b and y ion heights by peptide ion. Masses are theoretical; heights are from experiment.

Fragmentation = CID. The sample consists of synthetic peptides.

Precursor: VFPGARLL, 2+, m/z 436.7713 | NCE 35
247.144 14 b2
313.703 100 y6^2+
314.682 1 b6^2+
387.237 1 y7^2+
529.346 1 y5
626.398 34 y6

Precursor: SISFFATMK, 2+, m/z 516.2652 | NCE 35
201.123 18 b2
288.155 4 b3
379.201 4 y3
416.207 3 y7^2+
450.238 3 y4
472.749 1 y8^2+
597.307 6 y5
653.329 2 b6
744.375 8 y6
754.377 2 b7
831.407 100 y7

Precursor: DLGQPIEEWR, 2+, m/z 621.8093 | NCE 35
175.119 1 y1
229.118 12 b2
286.140 4 b3
361.198 7 y2
414.198 21 b4
415.214 11 y6^2+
479.243 5 y7^2+
490.241 6 y3
507.754 10 y8^2+
511.251 2 b5
564.296 17 y9^2+
732.367 3 y5
753.378 4 b7
829.420 100 y6
882.420 3 b8
957.479 2 y7
1014.500 9 y8
1068.500 2 b9

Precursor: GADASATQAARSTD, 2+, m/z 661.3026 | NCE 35
235.092 5 y2
244.093 2 b3
315.130 5 b4
322.124 20 y3
402.162 5 b5
460.725 5 y9^2+
473.199 10 b6
478.226 67 y4
500.744 58 b11^2+
544.260 12 b12^2+
549.263 35 y5
574.247 8 b7
594.784 30 b13^2+
597.273 5 y12^2+
620.300 35 y6
702.305 15 b8
748.358 18 y7
773.342 20 b9
844.380 48 b10
849.406 32 y8
920.443 15 y9
1000.481 100 b11
1007.475 15 y10
1087.513 22 b12

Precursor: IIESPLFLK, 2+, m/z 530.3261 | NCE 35
227.175 27 b2
260.197 2 y2
356.218 6 b3
407.265 3 y3
417.242 1 y7^2+
443.250 3 b4
473.784 6 y8^2+
520.349 6 y4
617.402 7 y5
653.387 1 b6
704.434 19 y6
800.455 2 b7
833.477 100 y7
913.539 3 b8
946.561 4 y8

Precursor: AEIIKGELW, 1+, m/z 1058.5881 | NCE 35
314.171 9 b3
427.255 15 b4
555.350 4 b5
612.372 10 b6
632.340 34 y5
741.414 44 b7
745.424 14 y6
854.498 100 b8
858.508 11 y7

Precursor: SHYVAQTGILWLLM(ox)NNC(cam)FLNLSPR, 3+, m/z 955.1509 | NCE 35
272.172 4 y2
359.204 26 y3
388.162 2 b3
472.288 5 y4
487.230 2 b4
535.785 1 b10^2+
558.267 2 b5
586.331 19 y5
617.803 3 y10^2+
628.825 3 b11^2+
685.367 4 b12^2+
686.326 4 b6
691.321 3 y11^2+
699.415 7 y6
741.909 2 b13^2+
747.863 6 y12^2+
787.373 4 b7
804.405 4 y13^2+
815.427 6 b14^2+
844.395 4 b8
846.483 8 y7
872.448 9 b15^2+
897.445 5 y14^2+
929.469 12 b16^2+
1006.514 6 y8
1009.485 9 b17^2+
1010.529 6 y16^2+
1039.040 2 y17^2+
1070.563 9 b10
1083.019 9 b18^2+
1089.564 3 y18^2+
1120.557 7 y9
1139.561 24 b19^2+
1153.593 3 y19^2+
1189.111 7 y20^2+
1196.583 17 b20^2+
1234.600 7 y10
1238.646 7 y21^2+
1253.125 100 b21^2+
1256.642 8 b11
1296.641 52 b22^2+
1320.177 3 y22^2+
1345.167 1 b23^2+
1369.726 5 b12
1381.635 5 y11
1482.810 2 b13
1494.719 3 y12
1607.803 1 y13
1629.846 1 b14

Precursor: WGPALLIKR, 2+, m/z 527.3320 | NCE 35
175.119 10 y1
244.108 5 b2
303.214 7 y2
321.737 1 y5^2+
341.161 2 b3
357.255 3 y6^2+
405.782 100 y7^2+
412.198 8 b4
416.298 12 y3
434.292 27 y8^2+
440.276 2 b8^2+
638.366 6 b6
642.466 11 y5
713.503 5 y6
751.450 4 b7
810.556 16 y7
867.577 8 y8
879.545 6 b8

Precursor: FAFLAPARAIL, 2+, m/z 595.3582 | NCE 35
219.113 4 b2
245.186 2 y2
320.711 5 y6^2+
366.181 12 b3
437.750 2 b8^2+
472.324 4 y4
473.269 19 b9^2+
479.265 17 b4
486.305 11 y9^2+
521.824 18 y10^2+
529.811 79 b10^2+
543.361 2 y5
550.302 69 b5
640.414 100 y6
647.355 1 b6
711.451 36 y7
824.535 11 y8
874.493 2 b8
945.531 15 b9
971.604 7 y9
1058.615 5 b10

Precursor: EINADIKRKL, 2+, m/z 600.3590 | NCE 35
243.134 8 b2
260.197 13 y2
329.242 7 y5^2+
357.177 17 b3
386.756 2 y6^2+
416.298 17 y3
422.274 5 y7^2+
428.214 2 b4
470.764 11 b8^2+
479.296 55 y8^2+
534.812 100 b9^2+
535.838 38 y9^2+
543.241 36 b5
544.393 98 y4
656.325 7 b6
657.477 51 y5
772.504 33 y6
843.541 14 y7
940.521 10 b8
957.584 24 y8

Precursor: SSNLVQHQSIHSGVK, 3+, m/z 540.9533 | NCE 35
175.071 4 b2
264.150 1 y5^2+
289.114 8 b3
364.208 2 y7^2+
390.235 4 y4
402.198 12 b4
428.238 2 y8^2+
491.241 2 b9^2+
496.767 16 y9^2+
501.267 7 b5
527.294 10 y5
560.797 17 y10^2+
610.331 100 y11^2+
616.313 2 b11^2+
640.378 3 y6
659.829 1 b12^2+
666.873 38 y12^2+
688.339 2 b13^2+
723.894 87 y13^2+
727.410 6 y7
737.873 14 b14^2+
766.384 2 b7
767.410 12 y14^2+
855.468 3 y8
992.527 2 y9

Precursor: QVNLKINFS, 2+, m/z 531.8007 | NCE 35
228.134 43 b2
253.118 57 y2
367.161 29 y3
418.237 29 y7^2+
455.261 29 b4
467.771 14 y8^2+
479.279 71 b8^2+
480.245 29 y4
608.340 86 y5
721.424 14 y6
810.483 14 b7
835.467 100 y7